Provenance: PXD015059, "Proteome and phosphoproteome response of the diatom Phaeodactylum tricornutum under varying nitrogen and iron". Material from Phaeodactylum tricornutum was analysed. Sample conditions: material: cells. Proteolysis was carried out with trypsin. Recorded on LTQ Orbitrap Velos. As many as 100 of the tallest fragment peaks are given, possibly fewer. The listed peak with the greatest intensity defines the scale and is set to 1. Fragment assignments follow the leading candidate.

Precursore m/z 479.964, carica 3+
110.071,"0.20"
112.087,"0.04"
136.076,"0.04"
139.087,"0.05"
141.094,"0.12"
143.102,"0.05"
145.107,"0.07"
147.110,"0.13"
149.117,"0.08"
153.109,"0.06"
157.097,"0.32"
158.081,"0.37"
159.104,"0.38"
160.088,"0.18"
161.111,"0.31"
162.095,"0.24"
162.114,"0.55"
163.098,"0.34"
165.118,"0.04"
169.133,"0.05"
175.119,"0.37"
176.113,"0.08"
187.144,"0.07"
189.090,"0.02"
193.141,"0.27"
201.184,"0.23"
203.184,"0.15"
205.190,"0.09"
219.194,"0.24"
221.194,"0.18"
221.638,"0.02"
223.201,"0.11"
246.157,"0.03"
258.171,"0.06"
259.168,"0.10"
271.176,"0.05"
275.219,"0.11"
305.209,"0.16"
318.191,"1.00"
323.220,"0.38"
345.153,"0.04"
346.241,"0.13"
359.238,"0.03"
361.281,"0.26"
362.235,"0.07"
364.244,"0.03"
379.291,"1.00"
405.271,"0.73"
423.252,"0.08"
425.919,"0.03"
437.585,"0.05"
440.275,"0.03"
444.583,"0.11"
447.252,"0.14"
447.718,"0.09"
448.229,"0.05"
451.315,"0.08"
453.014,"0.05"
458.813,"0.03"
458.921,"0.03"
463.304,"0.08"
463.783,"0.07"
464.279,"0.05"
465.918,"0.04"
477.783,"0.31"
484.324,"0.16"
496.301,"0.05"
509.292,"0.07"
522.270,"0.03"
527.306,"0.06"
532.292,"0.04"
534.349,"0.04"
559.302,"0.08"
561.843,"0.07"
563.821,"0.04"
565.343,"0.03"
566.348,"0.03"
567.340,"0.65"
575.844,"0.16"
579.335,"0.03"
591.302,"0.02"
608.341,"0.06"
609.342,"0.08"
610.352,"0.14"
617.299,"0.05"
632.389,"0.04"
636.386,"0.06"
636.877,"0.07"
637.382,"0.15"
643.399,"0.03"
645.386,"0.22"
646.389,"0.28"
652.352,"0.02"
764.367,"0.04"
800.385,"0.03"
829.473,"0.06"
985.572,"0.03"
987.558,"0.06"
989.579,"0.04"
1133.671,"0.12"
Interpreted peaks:
175.119: y1 +R
484.324: y4 +PVL
162.114: y4^3
458.813: y5^2 +K[+304.2054]
362.235: b1 +[+304.2054]-G
522.270: b2 +C[+57.0215]
477.783: b3^2 +K[+304.2054]
575.844: b5^2 +PV
632.389: b6^2 +L
271.176: y2-NH3
1133.671: b5-NH3
567.340: b5-NH3^2
112.087: immonium R-NH3
Match: [+304.2054]-GC[+57.0215]K[+304.2054]PVLR [fairly confident, 90%]
Mods: an iTRAQ 8-plex tag on the N-terminus, carbamidomethylation on C2 and an iTRAQ 8-plex tag on K3
Theoretical neutral mass: 1436.8747 Da
Share of listed intensity explained: 18%
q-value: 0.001
Order not shown by the fragments: P4-V5